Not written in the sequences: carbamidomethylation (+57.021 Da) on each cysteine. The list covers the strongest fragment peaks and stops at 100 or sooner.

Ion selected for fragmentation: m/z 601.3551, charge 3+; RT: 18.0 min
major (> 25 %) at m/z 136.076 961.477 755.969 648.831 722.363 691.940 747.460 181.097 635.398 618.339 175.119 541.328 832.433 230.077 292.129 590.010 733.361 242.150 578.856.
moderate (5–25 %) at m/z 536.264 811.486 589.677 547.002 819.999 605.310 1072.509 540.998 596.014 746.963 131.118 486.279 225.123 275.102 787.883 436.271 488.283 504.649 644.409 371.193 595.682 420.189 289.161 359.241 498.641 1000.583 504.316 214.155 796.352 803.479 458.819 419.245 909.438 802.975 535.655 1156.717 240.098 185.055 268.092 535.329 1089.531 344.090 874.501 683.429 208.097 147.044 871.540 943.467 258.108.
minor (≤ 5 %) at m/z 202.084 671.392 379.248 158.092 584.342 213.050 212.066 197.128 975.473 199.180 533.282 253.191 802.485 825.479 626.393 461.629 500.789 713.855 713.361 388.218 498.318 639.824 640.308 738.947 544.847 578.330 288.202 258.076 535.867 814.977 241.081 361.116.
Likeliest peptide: YQQLIK[Dimethyl]ENLK[Dimethyl]EIAR
Estimated probability: 90%
PTMs: dimethylation on K6 and dimethylation on K10
Monoisotopic mass: 1801.0462 Da
Intensity explained: 43%
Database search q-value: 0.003
From protein: Methylmalonate-semialdehyde/malonate-semialdehyde dehydrogenase [acylating], mitochondrial (Aldh6a1, Q9EQ20)
Location: 108-121
Residues the ladder does not order: I12-A13
Fragment ions:
175.12  y1
359.24  y3
488.28  y4
644.41  y5
379.25  y6^2
871.54  y7
436.27  y7^2
1000.58  y8
500.79  y8^2
578.86  y9^2
635.40  y10^2
691.94  y11^2
461.63  y11^3
755.97  y12^2
504.32  y12^3
820.00  y13^2
547.00  y13^3
292.13  b2
420.19  b3
802.49  b6
158.09  y1-NH3
626.39  y5-H2O
683.43  y11-NH3^2
746.96  y12-H2O^2
747.46  y12-NH3^2
811.49  y13-NH3^2
275.10  b2-NH3
595.68  precursor-NH3^3
136.08  immonium Y
504.65  y12^3 isotope
596.01  precursor-NH3^3 isotope

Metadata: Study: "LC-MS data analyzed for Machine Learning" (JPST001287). The sample was prepared from Mus musculus. Recorded for this sample: strain: C57BL/6; material: liver; health: healthy adult male; extract: tryptic and Lys-C peptides; mix: light and heavy dimethyl-labelled liver digest 1:1. The proteins had been digested by trypsin. The peptides were measured on Q Exactive.